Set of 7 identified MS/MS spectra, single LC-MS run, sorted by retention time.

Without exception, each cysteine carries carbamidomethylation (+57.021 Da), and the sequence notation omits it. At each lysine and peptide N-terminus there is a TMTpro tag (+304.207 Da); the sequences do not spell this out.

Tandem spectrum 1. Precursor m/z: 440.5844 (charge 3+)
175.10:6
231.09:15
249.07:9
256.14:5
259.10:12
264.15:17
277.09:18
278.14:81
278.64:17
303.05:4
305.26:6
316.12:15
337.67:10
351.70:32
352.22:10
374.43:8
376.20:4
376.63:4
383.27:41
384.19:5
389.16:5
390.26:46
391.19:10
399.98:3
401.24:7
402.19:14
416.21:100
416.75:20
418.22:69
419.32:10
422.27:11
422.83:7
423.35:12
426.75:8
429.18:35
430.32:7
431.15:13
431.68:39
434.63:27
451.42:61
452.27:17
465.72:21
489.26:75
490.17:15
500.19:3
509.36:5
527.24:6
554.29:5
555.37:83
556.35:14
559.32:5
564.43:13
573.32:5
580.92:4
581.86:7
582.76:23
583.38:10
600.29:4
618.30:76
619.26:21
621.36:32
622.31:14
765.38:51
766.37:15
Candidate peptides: {"IHFEVSQR": "secure"}
Mass error: -0.3 ppm; From protein: Aminotransferase, DegT family (KY5_6967c, A0A291QKK9); Observed mass: 1318.731 Da
Peak identities: 416.21 is b4^2, 555.37 is b2, 278.14 is b2^2, 618.30 is y5, 489.26 is y4, 418.22 is b1, 765.38 is y6, 390.26 is y3 or a1, 383.27 is y6^2, 351.70 is b3^2, 434.63 is precursor-H2O^3, 465.72 is b5^2, 619.26 is y5+i, 490.17 is y4+i, 766.37 is y6+i, 556.35 is b2+i, 564.43 is b7-H2O^2, 419.32 is b1+i, 175.10 is y1, 573.32 is b7^2, 509.36 is b6^2, 600.29 is y5-H2O, 303.05 is y2

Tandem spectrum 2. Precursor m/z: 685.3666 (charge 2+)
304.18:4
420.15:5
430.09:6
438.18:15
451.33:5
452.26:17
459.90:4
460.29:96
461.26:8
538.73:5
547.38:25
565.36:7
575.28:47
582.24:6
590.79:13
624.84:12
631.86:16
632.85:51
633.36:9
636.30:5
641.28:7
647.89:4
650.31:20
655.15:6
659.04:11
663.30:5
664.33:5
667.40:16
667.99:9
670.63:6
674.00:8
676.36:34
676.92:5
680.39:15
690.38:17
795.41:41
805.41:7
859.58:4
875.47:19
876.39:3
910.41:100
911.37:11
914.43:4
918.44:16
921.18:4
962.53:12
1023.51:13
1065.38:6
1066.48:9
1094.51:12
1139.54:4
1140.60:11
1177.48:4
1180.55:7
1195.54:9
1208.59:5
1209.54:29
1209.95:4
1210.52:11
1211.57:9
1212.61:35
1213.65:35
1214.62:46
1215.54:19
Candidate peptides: {"FLDDDIATR": "secure"}
Mass error: -1.7 ppm; From protein: Superfamily II DNA and RNA helicase (KY5_6042, A0A291QGX1); Observed mass: 1368.719 Da
Peak identities: 910.41 is b5, 460.29 is y4, 575.28 is y5, 795.41 is b4, 676.36 is precursor-H2O^2, 547.38 is b2-H2O, 690.38 is y6, 452.26 is b1, 918.44 is y8, 680.39 is b3, 1023.51 is b6, 1094.51 is b7, 911.37 is b5+i, 1195.54 is b8, 461.26 is y4+i, 805.41 is y7, 565.36 is b2, 663.30 is b3-NH3, 459.90 is y8^2

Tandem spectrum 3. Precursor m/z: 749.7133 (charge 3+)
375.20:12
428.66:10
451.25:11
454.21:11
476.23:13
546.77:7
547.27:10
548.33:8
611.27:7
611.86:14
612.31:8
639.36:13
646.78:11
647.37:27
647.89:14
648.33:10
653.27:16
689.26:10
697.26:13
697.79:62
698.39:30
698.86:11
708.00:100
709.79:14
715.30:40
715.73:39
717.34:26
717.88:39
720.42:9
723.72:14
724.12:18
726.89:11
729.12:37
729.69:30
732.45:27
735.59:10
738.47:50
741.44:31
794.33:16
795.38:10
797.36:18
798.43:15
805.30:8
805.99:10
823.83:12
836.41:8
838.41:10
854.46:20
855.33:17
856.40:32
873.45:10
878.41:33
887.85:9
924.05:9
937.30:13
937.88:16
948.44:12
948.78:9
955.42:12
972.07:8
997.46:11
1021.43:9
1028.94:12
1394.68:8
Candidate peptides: {"DQLSCIAEATGGTYTSIR": "probable"}
Mass error: +0.3 ppm; From protein: Putative secreted protein (KY5_6592c, A0A291QIJ2); Observed mass: 2246.118 Da
Peak identities: 697.79 is b10^2, 854.46 is y8, 797.36 is y7, 794.33 is y15^2, 937.30 is b15^2, 476.23 is y4, 639.36 is y5, 375.20 is y3, 955.42 is y9, 646.78 is b9^2, 1021.43 is b6, 720.42 is a4, 836.41 is y8-H2O, 805.30 is b13^2, 546.77 is b7^2, 611.27 is b8^2

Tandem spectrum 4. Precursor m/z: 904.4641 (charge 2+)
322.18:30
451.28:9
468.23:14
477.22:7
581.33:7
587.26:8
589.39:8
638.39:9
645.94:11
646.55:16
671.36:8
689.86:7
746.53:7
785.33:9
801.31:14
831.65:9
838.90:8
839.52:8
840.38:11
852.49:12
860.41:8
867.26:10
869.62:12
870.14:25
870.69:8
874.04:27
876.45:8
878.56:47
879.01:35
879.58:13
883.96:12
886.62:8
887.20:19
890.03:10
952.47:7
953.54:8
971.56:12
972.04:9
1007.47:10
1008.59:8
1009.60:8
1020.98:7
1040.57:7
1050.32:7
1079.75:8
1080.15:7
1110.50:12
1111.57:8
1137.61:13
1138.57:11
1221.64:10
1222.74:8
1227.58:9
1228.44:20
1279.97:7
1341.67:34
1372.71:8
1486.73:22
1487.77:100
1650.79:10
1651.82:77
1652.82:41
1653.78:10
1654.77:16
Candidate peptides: {"YLGIQEEFSDFR": "probable"}
Mass error: +1.3 ppm; From protein: Uncharacterized protein (KY5_1257, A0A291Q445); Observed mass: 1806.914 Da
Peak identities: 322.18 is y2, 1486.73 is b10, 468.23 is b1, 1137.61 is b7, 1138.57 is b7+i, 1227.58 is y10, 638.39 is b3, 671.36 is y5, 1008.59 is b6, 581.33 is b2, 1040.57 is y8-NH3

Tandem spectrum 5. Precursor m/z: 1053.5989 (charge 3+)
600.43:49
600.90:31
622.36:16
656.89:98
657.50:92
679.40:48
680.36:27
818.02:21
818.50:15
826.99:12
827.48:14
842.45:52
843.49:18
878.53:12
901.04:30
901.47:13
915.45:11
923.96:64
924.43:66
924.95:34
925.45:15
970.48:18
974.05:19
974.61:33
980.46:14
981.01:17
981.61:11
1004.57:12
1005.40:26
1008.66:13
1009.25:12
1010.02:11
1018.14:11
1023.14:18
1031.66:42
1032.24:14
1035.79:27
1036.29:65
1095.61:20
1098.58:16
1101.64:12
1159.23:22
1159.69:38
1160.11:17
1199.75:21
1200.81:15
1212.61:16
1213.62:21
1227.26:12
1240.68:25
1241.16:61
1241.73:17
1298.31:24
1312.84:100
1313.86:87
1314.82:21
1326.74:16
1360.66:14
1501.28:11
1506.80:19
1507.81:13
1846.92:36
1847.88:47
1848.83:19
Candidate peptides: {"KTYVVIPGSVFFNQQYGGGGK": "secure"}
Mass error: +0.1 ppm; From protein: Putative lipoprotein (KY5_3625, A0A291QAZ0); Observed mass: 3157.775 Da
Peak identities: 1312.84 is b6, 656.89 is b6^2, 1313.86 is b6+i, 924.43 is y15^2, 1241.16 is b16^2, 842.45 is y6, 600.43 is b5^2, 679.40 is y5, 1847.88 is y15+i, 1846.92 is y15, 901.04 is b11^2, 1159.23 is b15^2, 818.02 is b10-H2O^2, 1199.75 is b5, 1095.61 is b14^2, 974.05 is b12^2, 1506.80 is y11, 970.48 is y7, 843.49 is y6+i, 981.01 is y16^2, 622.36 is y4, 1212.61 is y9, 1098.58 is y8, 1200.81 is b5+i, 827.48 is b10^2, 1507.81 is y11+i

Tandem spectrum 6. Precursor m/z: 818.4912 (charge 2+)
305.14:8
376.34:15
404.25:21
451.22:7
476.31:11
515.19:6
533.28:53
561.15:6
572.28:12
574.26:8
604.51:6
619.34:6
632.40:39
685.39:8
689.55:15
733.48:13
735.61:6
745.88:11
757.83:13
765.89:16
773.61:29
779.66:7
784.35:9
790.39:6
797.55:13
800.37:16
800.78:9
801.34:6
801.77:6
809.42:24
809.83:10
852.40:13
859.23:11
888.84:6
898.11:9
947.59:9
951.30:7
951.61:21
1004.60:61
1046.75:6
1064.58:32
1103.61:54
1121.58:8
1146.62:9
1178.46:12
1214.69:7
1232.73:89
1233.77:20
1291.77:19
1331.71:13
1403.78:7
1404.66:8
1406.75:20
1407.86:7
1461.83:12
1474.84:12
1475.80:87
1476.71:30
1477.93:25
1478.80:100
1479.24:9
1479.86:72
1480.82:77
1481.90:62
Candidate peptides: {"VEVGYVLGGLGLR": "secure"}
Mass error: -0.1 ppm; From protein: histidine kinase (KY5_4261, A0A291QC45); Observed mass: 1634.968 Da
Peak identities: 1232.73 is y12, 1004.60 is y10, 1103.61 is y11, 533.28 is b2, 632.40 is b3, 1064.58 is b7, 809.42 is precursor-H2O^2, 951.61 is b6, 404.25 is b1, 1233.77 is y12+i, 1291.77 is b10, 689.55 is b4, 376.34 is a1, 852.40 is b5, 572.28 is y6, 1461.83 is b12, 947.59 is y9, 1121.58 is b8, 685.39 is y7, 1214.69 is y12-H2O, 604.51 is a3, 1046.75 is b7-H2O

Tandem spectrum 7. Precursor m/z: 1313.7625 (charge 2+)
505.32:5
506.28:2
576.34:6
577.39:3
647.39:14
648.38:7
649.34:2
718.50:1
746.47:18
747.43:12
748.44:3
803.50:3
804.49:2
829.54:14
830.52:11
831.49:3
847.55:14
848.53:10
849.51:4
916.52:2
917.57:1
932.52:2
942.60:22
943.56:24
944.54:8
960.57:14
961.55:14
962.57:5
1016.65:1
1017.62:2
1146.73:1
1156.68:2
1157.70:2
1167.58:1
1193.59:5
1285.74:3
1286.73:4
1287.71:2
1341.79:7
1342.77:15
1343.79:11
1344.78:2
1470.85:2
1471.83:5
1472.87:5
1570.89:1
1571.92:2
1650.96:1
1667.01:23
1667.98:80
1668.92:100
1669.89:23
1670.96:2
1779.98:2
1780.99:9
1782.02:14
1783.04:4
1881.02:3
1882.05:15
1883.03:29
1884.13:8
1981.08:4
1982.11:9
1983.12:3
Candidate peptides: {"AEAAVTLPVEPVEFAAALAALLR": "probable"}
Mass error: +1.5 ppm; From protein: Putative two-component system response regulator (KY5_2137, A0A291Q6N4); Observed mass: 2625.510 Da
Peak identities: 1883.03 is b16-NH3, 943.56 is b7-NH3, 1667.01 is y16, 942.60 is b7-H2O, 746.47 is b5, 1882.05 is b16-H2O, 647.39 is b4, 960.57 is b7, 847.55 is b6, 829.54 is b6-H2O, 944.54 is b7-NH3+i, 1884.13 is b16-NH3+i, 1341.79 is y13, 648.38 is b4+i, 576.34 is b3, 505.32 is b2, 1285.74 is b10, 1881.02 is y18, 577.39 is b3+i, 1779.98 is y17, 506.28 is b2+i, 1156.68 is b9, 1016.65 is y10

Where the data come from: Sample: Streptomyces formicae. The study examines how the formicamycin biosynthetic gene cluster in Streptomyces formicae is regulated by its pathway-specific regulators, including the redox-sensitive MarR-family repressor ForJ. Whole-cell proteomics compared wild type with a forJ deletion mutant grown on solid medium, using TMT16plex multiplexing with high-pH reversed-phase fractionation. Recorded for this sample: material: whole-cell biomass; medium: SFM agar; time: 5 days growth. enzyme=trypsin. MS/MS on Orbitrap Eclipse, fragmentation by CID. Low-resolution MS/MS; allow 0.5 m/z on fragment masses.